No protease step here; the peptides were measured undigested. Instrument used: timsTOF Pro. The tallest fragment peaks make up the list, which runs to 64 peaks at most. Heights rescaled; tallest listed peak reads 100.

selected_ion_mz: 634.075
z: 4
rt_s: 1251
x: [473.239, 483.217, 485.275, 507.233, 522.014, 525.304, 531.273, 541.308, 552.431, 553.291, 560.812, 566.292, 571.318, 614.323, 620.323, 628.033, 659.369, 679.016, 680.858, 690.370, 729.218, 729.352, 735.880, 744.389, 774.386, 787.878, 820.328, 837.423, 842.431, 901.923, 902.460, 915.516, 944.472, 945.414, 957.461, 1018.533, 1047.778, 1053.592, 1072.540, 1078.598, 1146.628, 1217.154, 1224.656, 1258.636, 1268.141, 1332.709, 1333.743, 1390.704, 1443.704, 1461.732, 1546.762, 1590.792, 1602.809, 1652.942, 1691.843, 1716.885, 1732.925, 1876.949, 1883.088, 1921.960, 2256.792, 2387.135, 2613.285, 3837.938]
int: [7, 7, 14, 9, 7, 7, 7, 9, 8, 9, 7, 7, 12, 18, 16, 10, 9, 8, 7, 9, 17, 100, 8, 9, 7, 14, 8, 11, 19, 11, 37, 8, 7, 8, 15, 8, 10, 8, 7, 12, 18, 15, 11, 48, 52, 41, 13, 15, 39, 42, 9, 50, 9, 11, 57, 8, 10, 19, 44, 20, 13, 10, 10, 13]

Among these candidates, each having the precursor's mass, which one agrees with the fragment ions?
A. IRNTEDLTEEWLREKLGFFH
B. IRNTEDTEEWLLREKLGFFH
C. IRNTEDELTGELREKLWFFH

A fits best. Compare the matched b and y ions: 12 for A, 7 for B and 5 for C.

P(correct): 99%
Peaks accounted for: 485.275 = b(4) | 507.233 = y(4) | 614.323 = b(5) | 620.323 = y(5) | 729.352 = b(6) | 744.389 = b(18)+++ | 837.423 = y(13)-H2O++ | 842.431 = b(7) | 1072.540 = b(9) | 1146.628 = y(9) | 1332.709 = y(10) | 1461.732 = y(11) | 1590.792 = y(12) | 1691.843 = y(13)